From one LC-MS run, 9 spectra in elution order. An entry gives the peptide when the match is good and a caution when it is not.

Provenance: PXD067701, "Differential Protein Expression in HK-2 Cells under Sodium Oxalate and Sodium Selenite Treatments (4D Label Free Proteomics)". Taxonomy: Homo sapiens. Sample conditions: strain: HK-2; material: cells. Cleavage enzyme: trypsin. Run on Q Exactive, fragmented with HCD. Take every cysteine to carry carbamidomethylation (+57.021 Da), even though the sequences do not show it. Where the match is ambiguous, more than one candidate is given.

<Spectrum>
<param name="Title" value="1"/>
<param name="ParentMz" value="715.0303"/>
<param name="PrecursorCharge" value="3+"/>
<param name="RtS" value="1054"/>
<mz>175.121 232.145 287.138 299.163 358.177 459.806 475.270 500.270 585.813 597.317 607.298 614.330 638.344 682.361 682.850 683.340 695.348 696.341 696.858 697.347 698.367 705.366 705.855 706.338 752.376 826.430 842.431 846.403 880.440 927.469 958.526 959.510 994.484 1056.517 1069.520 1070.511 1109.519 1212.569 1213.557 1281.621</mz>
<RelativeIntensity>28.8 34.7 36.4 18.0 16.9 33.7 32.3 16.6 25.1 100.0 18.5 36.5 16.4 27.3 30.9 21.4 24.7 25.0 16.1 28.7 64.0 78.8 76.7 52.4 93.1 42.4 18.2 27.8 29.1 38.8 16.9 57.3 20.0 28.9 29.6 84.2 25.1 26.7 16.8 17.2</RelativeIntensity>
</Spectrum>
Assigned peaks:
ion	m/z
y1	175.12
y4	500.27
y5	597.32
y5 2+	299.16
y6	698.37
y7	826.43
y8	927.47
y9	1056.52
y14 2+	842.43
Possible peptides:
1) ISCVKEEIQETQTPTHSR (0.90)

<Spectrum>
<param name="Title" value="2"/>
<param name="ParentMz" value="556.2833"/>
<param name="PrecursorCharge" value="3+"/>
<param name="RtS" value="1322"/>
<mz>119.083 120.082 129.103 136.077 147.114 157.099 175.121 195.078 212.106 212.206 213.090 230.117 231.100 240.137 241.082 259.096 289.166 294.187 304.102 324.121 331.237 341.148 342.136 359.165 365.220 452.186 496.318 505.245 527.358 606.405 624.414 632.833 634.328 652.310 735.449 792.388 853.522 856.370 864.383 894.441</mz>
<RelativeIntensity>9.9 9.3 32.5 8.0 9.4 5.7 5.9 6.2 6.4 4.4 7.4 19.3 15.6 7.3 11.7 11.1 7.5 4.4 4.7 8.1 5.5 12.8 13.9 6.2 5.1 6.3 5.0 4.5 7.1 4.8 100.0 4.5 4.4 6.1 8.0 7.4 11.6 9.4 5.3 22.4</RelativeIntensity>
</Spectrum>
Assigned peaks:
ion	m/z
y1	175.12
y8	894.44
y11 2+	632.83
b3	304.10
b12-NH3 2+	652.31
immonium Y	136.08
Possible peptides:
1) GDMVLEKPYSEATAR (0.50)

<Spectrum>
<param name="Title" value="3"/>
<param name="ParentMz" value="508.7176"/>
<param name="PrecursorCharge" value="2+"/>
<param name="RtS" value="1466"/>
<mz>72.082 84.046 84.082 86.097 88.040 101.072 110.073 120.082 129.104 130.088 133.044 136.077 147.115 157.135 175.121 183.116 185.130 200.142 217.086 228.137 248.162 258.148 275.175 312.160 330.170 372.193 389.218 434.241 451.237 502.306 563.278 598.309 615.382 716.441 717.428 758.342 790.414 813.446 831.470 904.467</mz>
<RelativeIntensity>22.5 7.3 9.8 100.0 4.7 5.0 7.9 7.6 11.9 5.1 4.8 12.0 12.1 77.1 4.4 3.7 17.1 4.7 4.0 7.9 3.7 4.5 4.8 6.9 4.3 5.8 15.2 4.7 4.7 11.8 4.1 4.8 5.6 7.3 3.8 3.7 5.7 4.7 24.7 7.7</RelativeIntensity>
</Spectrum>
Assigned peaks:
ion	m/z
y1	175.12
y3	451.24
y4	598.31
y5	758.34
immonium E-H2O	84.05
immonium F	120.08
immonium C(cam)	133.04
Possible peptides:
1) EECFFER (0.70)

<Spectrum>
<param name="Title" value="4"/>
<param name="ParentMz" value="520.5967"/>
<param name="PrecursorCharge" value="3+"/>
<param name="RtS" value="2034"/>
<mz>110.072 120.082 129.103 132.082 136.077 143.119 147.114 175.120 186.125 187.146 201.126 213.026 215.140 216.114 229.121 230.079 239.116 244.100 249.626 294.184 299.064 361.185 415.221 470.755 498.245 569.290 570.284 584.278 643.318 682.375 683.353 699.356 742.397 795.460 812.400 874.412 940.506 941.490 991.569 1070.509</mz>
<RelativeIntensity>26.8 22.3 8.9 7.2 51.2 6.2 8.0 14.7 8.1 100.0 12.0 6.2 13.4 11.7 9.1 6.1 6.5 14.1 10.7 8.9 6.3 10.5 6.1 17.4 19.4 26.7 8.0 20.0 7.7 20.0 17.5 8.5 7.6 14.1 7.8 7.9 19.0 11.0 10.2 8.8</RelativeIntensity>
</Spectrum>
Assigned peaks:
ion	m/z
y1	147.11
y3	415.22
y5	643.32
y6	742.40
y8	940.51
y8 2+	470.76
y1-H2O	129.10
immonium H	110.07
immonium Y	136.08
Possible peptides:
1) GGYENVPTVDIHMK (0.85)

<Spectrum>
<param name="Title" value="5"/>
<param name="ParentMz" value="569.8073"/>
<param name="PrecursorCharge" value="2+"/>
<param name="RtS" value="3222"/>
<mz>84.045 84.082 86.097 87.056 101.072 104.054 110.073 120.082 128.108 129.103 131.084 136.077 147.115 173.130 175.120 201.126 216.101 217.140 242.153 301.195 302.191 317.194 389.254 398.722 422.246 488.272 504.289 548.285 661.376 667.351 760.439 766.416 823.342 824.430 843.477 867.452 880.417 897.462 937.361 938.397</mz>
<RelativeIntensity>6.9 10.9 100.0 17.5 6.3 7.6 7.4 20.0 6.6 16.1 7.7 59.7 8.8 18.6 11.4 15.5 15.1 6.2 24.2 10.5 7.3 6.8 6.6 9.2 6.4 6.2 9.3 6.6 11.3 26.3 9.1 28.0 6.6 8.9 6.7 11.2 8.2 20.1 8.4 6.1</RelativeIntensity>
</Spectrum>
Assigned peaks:
ion	m/z
y1	175.12
y3	389.25
y4	504.29
y5	667.35
y6	766.42
y7	897.46
b3	242.15
a2	101.07
immonium L/I	86.10
immonium M	104.05
immonium Y	136.08
Possible peptides:
1) GALMVYDITR (0.99)

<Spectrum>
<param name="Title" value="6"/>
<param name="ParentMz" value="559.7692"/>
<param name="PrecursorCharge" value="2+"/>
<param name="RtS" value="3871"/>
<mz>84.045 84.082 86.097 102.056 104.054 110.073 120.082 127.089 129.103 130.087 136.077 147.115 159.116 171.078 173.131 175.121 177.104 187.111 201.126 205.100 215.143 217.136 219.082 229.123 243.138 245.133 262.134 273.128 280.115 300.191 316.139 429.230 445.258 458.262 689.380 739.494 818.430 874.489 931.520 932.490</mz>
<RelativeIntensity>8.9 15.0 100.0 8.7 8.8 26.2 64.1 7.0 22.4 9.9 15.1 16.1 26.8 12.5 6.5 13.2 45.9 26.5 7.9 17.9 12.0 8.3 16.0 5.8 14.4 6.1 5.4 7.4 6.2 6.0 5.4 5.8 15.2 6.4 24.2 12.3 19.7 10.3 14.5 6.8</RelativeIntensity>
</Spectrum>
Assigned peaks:
ion	m/z
y1	147.12
b2	205.10
y1-H2O	129.10
y1-NH3	130.09
y2-NH3	201.13
a2	177.10
immonium E-H2O	84.05
immonium K-NH3	84.08
immonium E	102.06
immonium F	120.08
Possible peptides:
1) GFDFFEASAK (0.25)

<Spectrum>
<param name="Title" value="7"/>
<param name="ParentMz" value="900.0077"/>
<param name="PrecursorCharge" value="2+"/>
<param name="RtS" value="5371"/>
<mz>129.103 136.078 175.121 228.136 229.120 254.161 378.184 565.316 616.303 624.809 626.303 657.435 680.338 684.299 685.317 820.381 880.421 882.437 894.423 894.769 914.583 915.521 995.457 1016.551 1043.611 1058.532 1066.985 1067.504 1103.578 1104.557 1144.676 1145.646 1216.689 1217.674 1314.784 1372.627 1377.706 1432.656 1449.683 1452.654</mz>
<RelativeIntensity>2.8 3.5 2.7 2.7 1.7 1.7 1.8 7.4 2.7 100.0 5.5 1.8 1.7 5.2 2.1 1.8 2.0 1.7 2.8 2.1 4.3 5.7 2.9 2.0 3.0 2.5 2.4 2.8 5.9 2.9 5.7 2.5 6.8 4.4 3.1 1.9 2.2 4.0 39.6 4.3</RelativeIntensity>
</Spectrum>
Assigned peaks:
ion	m/z
y1	175.12
y8	915.52
y11	1216.69
b6-H2O	565.32
Possible peptides:
1) IGQNGILSTPAVSCIIR (0.80)

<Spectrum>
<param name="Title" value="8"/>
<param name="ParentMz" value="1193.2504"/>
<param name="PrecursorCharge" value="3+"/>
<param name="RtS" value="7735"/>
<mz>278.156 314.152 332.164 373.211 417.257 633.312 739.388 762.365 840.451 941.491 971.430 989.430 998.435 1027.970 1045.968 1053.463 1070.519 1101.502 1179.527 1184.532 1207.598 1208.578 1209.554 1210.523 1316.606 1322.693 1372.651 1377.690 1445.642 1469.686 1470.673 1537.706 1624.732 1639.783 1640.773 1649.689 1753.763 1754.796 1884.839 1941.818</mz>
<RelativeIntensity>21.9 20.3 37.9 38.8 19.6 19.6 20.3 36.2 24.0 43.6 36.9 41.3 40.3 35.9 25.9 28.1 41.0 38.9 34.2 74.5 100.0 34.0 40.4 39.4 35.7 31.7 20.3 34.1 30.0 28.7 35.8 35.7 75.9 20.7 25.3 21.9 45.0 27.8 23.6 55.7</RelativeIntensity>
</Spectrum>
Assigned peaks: no assignments
Possible peptides: none found

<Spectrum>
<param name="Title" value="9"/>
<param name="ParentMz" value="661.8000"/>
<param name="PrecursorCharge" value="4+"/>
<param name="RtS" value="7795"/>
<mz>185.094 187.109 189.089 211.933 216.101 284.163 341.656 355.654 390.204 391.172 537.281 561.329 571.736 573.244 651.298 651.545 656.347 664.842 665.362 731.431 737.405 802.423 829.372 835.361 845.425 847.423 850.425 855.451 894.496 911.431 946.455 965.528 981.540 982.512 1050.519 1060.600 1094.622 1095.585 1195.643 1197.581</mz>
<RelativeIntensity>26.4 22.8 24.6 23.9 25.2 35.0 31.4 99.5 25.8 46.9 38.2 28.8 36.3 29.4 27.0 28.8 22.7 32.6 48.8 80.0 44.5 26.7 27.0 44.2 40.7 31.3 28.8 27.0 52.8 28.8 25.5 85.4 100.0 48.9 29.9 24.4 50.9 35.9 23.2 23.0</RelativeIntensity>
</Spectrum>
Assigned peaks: no assignments
Possible peptides: unknown